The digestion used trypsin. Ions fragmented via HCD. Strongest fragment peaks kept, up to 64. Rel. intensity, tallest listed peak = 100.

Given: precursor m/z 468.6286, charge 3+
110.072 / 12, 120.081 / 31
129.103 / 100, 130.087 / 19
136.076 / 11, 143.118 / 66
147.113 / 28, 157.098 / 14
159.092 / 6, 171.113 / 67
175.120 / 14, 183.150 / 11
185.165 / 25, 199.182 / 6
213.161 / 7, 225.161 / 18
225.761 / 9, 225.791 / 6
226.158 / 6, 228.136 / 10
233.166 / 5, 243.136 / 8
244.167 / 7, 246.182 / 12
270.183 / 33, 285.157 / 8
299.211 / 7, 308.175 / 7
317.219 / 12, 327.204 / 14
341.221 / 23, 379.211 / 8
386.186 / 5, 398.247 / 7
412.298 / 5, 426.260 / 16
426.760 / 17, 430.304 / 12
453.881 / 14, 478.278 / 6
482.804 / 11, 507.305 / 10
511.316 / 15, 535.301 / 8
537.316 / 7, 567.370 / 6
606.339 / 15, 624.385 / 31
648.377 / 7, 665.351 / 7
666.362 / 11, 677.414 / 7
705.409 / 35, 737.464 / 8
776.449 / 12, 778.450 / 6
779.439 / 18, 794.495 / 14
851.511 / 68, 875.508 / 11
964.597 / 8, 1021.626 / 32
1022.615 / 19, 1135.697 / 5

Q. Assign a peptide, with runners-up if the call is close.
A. LGVIGLGGLGHLAVK [99%]

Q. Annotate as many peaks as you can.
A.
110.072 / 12 imm H, 120.081 / 31 n/a
129.103 / 100 y1-H2O, 130.087 / 19 y1-NH3
136.076 / 11 n/a, 143.118 / 66 a2
147.113 / 28 y1, 157.098 / 14 GV internal
159.092 / 6 n/a, 171.113 / 67 b2
175.120 / 14 n/a, 183.150 / 11 n/a
185.165 / 25 VI-CO internal, 199.182 / 6 n/a
213.161 / 7 VI internal, 225.161 / 18 n/a
225.761 / 9 n/a, 225.791 / 6 n/a
226.158 / 6 n/a, 228.136 / 10 GLG internal
233.166 / 5 n/a, 243.136 / 8 n/a
244.167 / 7 n/a, 246.182 / 12 y2
270.183 / 33 b3, 285.157 / 8 GLGG internal
299.211 / 7 y3-H2O, 308.175 / 7 LGH internal
317.219 / 12 y3, 327.204 / 14 GVIG internal
341.221 / 23 IGLG internal, 379.211 / 8 GHLA internal
386.186 / 5 n/a, 398.247 / 7 n/a
412.298 / 5 n/a, 426.260 / 16 y9^2
426.760 / 17 y9^2 isotope, 430.304 / 12 y4
453.881 / 14 n/a, 478.278 / 6 n/a
482.804 / 11 y10^2, 507.305 / 10 n/a
511.316 / 15 y11^2, 535.301 / 8 n/a
537.316 / 7 n/a, 567.370 / 6 y5
606.339 / 15 n/a, 624.385 / 31 y6
648.377 / 7 n/a, 665.351 / 7 n/a
666.362 / 11 n/a, 677.414 / 7 n/a
705.409 / 35 n/a, 737.464 / 8 y7
776.449 / 12 n/a, 778.450 / 6 n/a
779.439 / 18 n/a, 794.495 / 14 y8
851.511 / 68 y9, 875.508 / 11 n/a
964.597 / 8 y10, 1021.626 / 32 y11
1022.615 / 19 n/a, 1135.697 / 5 n/a

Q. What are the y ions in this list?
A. y1, y2, y3, y4, y5, y6, y7, y8, y9, y10 and y11.

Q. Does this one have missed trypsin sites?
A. Zero.

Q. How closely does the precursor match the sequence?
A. Since the calculated m/z is 468.6293, the error works out to -1.5 ppm.

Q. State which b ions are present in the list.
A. b2 and b3.